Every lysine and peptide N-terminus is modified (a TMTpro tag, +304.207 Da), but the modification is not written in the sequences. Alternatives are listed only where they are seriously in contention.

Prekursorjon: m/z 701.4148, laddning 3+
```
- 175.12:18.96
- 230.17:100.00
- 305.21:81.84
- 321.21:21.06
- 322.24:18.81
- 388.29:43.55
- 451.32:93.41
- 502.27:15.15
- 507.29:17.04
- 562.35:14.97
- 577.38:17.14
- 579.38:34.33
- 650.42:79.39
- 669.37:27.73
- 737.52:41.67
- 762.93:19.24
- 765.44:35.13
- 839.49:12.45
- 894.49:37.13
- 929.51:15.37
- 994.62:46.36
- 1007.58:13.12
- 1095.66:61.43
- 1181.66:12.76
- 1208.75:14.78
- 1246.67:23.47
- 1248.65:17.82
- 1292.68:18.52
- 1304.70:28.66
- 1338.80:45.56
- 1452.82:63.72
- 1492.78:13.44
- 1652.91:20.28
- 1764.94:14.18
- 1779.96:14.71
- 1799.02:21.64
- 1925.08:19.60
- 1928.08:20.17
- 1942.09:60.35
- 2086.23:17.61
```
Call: KQETIEDAQK
Confidence in the match: very strong, 99%
Theoretical neutral mass: 2101.2201 Da; Protein: Caspase-8 (Casp8, O89110); Protein positions: 34-43; Residues the ladder does not order: Q2-E3
Peaks accounted for:
* 451.32 = y1+
* 305.21 = cleaved tag
* 650.42 = y3+
* 1452.82 = b7+
* 1095.66 = b4+
* 994.62 = b3+
* 737.52 = b1+
* 894.49 = y5+
* 765.44 = y4+
* 579.38 = y2+
* 562.35 = y2-NH3+
* 1208.75 = b5+
* 1007.58 = y6+

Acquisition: Origin (species): Mus musculus. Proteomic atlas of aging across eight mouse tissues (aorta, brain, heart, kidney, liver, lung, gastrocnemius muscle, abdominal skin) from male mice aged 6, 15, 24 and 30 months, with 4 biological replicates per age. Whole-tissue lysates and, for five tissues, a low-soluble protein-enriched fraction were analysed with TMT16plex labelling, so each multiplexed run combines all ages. Protease: trypsin. Measurements were performed with Orbitrap Fusion Lumos as the instrument.